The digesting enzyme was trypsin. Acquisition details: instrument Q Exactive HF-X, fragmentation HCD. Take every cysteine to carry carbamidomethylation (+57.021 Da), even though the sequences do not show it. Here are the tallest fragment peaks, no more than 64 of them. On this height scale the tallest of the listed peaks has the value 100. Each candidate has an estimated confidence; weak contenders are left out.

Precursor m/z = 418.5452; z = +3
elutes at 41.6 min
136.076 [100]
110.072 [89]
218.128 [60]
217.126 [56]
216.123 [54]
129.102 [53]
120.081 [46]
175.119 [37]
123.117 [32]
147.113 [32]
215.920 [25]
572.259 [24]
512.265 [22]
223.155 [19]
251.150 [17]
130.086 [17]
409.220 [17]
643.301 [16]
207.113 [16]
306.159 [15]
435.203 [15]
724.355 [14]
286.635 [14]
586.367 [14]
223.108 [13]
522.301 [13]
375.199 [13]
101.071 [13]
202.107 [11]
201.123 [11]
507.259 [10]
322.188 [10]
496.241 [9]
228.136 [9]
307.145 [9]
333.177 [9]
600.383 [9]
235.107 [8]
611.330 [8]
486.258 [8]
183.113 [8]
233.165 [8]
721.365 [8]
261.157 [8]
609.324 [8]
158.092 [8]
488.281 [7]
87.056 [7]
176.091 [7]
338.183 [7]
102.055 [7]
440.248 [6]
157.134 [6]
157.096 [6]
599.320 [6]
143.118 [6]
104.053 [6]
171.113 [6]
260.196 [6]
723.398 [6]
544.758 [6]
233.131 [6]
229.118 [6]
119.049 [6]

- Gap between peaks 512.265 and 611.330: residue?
  They sit 99.065 apart, and that matches valine (V) (residue mass 99.068).

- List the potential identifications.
  HLFNVAHEMR
ID confidence: high

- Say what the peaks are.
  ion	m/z
imm(H)	110.072
imm(F)	120.081
y1	175.119
y4	572.259
b4	512.265
a2	223.155
b2	251.150
y5	643.301
y2	306.159
y3	435.203
y6-H2O	724.355
y4++	286.635
b6-NH3++	333.177
b5	611.330
y1-NH3	158.092
imm(N)	87.056
imm(E)	102.055
imm(M)	104.053

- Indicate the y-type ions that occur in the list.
  y1, y2, y3, y4 and y5.

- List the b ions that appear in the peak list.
  b2, b4 and b5.